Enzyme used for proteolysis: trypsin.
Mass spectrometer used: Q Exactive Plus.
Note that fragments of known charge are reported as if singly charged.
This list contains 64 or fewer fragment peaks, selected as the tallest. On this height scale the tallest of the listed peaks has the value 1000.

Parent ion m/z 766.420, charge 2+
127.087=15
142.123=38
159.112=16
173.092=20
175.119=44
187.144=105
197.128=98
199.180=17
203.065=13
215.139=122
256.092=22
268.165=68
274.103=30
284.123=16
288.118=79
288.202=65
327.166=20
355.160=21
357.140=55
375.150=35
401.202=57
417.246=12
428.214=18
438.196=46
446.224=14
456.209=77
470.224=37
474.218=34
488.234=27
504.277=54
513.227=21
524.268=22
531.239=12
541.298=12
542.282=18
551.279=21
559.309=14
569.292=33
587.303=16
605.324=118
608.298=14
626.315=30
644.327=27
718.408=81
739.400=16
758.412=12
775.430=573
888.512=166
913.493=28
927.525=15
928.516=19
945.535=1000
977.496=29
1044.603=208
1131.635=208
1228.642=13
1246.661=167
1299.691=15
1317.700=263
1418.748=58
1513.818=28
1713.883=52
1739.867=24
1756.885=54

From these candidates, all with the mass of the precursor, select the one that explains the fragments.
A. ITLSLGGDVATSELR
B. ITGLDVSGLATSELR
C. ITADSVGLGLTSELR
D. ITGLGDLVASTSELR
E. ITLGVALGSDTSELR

It's C: ITADSVGLGLTSELR. Matched b and y ion counts: 10 for A, 9 for B, 19 for C, 9 for D and 10 for E.

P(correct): 0.99
Interpreted peaks: 175.119 -> y1, 288.202 -> y2, 417.246 -> y3, 504.277 -> y4, 605.324 -> y5, 718.408 -> y6, 775.430 -> y7, 888.512 -> y8, 945.535 -> y9, 1044.603 -> y10, 1131.635 -> y11, 1246.661 -> y12, 1317.700 -> y13, 1418.748 -> y14, 215.139 -> b2, 401.202 -> b4, 488.234 -> b5, 587.303 -> b6, 644.327 -> b7, 928.516 -> y9-NH3, 1228.642 -> y12-H2O, 1299.691 -> y13-H2O, 197.128 -> b2-H2O, 268.165 -> b3-H2O, 470.224 -> b5-H2O, 569.292 -> b6-H2O, 626.315 -> b7-H2O, 739.400 -> b8-H2O, 187.144 -> a2, 559.309 -> a6, 173.092 -> int(TA), 203.065 -> int(DS), 256.092 -> int(ADS-H2O), 274.103 -> int(ADS), 288.118 -> int(TAD), 375.150 -> int(TADS)